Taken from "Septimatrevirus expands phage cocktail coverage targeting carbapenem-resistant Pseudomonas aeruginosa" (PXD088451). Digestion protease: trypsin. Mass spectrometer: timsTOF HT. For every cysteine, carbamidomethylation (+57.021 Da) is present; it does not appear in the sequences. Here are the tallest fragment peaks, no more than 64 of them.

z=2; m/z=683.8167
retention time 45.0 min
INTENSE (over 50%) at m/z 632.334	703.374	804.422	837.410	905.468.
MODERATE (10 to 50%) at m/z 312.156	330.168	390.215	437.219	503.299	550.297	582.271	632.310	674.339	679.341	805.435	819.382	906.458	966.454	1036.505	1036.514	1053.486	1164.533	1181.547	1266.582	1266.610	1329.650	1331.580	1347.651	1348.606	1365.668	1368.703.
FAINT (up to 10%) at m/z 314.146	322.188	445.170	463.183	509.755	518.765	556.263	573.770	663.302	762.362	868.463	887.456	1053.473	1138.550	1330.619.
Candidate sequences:
1. GQQSEGTEIDFR	0.99
Modifications: none
Elemental formula: C56H87N17O23
Bonds covered: 8 of 11
Interpreted peaks: 322.19 y2 +FR; 437.22 y3 +D; 550.30 y4 +I; 679.34 y5 +E; 837.41 y7 +GT; 966.45 y8 +E; 1053.49 y9 +S; 1181.55 y10 +Q; 314.15 b3 +GQQ; 582.27 y10-H2O++
Likely also present: VTEMTTAELQSR/2 at m/z 683.34, with 330.17 b3; 632.33 y5; 663.30 b6; 703.37 y6; 804.42 y7; 905.47 y8; 1036.51 y9